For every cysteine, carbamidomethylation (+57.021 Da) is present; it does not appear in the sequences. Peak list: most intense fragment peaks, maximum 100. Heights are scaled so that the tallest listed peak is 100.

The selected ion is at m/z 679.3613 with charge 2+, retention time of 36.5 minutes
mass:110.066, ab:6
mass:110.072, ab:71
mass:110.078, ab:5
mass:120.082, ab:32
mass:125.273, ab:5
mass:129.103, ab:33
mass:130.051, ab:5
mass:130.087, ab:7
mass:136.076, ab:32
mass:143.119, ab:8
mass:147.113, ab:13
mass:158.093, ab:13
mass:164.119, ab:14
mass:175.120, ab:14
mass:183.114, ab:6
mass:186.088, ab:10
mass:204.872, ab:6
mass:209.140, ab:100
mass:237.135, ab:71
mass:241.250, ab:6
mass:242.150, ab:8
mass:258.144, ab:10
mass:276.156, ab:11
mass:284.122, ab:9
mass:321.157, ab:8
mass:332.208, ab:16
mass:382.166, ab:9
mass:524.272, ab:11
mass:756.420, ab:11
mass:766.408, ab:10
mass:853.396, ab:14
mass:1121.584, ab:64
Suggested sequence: HVLQNLETFEK
ID confidence: 99%
Modifications: none; Elemental formula: C61H96N16O19; Monoisotopic mass: 1356.7038 Da; Precursor error: +3.2 ppm; Organism: Homo sapiens
Labelled peaks: 110.07 imm H, 120.08 imm F, 129.10 y(1)-H2O, 130.09 y(1)-NH3, 147.11 y(1), 209.14 a(2), 237.14 b(2), 242.15 internal-LQ, 258.14 y(2)-H2O, 276.16 y(2), 332.21 b(3)-H2O, 524.27 y(4), 1121.58 y(9)

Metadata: This sample is of Homo sapiens origin. Digestion of the proteins employed trypsin. Precursor fragmentation: HCD.